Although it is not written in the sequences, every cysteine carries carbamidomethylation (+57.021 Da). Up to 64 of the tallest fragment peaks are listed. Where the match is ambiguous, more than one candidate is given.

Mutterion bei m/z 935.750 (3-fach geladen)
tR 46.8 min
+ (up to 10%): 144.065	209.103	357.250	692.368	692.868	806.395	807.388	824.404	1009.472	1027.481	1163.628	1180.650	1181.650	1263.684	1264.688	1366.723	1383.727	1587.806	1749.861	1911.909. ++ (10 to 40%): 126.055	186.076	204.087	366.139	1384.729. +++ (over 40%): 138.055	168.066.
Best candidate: HAN(HexNAc4Hex5)WTLTPLK selected as M+2 [90%]
Monoisotopic mass: 2802.2217 Da
Share of listed intensity explained: 89%
Backbone bonds with an ion: 2 of 9
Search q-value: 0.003
Order taken from the database: H1-A2, N3-T7, P8-K10
Fragment assignments: ox HexNAc fragment = 138.055, ox HexNAc fragment = 144.065, ox HexNAc-2H2O = 168.066, ox HexNAc-H2O = 186.076, ox HexNAc = 204.087, b2 = 209.103, y3 = 357.250, ox HexHexNAc = 366.139, Y1^2 = 692.368, Y1^2 iso1 = 692.868, b7-H2O = 806.395, b7-NH3 = 807.388, b7 = 824.404, Y0 = 1180.650, Y0 iso1 = 1181.650, Y1 = 1383.727, Y1 iso1 = 1384.729

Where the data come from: Digestion of the proteins employed trypsin. The mass spectrometer used for acquisition was Q Exactive.